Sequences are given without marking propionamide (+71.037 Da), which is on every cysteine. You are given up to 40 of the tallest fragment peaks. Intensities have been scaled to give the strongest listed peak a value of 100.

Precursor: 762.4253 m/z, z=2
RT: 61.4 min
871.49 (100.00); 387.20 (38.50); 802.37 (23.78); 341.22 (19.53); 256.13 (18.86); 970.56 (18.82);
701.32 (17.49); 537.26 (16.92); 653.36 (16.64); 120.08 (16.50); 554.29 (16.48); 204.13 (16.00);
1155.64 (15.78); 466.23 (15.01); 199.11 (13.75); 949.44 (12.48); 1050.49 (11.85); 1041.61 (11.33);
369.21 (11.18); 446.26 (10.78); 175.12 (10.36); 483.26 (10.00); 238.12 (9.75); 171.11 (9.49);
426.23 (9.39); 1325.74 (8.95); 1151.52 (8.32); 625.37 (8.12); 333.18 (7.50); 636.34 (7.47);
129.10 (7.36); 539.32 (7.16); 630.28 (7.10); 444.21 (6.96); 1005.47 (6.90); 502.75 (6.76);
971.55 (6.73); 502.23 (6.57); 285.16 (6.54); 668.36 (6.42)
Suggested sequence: PTGLNAVPSQILEGK - 0.99
Calculated mass: 1522.8355 Da; Share of listed intensity explained: 69%; Backbone bonds with an ion: 9 of 14; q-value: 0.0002
Annotated peaks: {"y1-H2O+": 129.10, "a2+": 171.11, "b2+": 199.11, "y2+": 204.13, "b3-H2O+": 238.12, "b3+": 256.13, "internal-GLN": 285.16, "y3+": 333.18, "a4+": 341.22, "b4+": 369.21, "internal-PSQI": 426.23, "y4+": 446.26, "b5-NH3+": 466.23, "b5+": 483.26, "b6-NH3+": 537.26, "internal-PSQIL": 539.32, "b6+": 554.29, "a7+": 625.37, "b7-NH3+": 636.34, "b7+": 653.36, "internal-PSQILE": 668.36, "y8+": 871.49, "y9+": 970.56, "y10+": 1041.61, "y11+": 1155.64, "y13+": 1325.74}

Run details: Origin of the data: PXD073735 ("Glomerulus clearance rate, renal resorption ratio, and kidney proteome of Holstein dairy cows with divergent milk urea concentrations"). This sample is of Bos taurus origin. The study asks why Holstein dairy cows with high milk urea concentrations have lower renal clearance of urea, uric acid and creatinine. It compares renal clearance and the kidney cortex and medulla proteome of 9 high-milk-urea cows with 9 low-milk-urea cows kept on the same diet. Recorded for this sample: strain: German Holstein; material: kidney cortex and medulla; medium: total mixed ration, 15% crude protein. Enzyme: trypsin. Analysis was carried out on Q Exactive HF.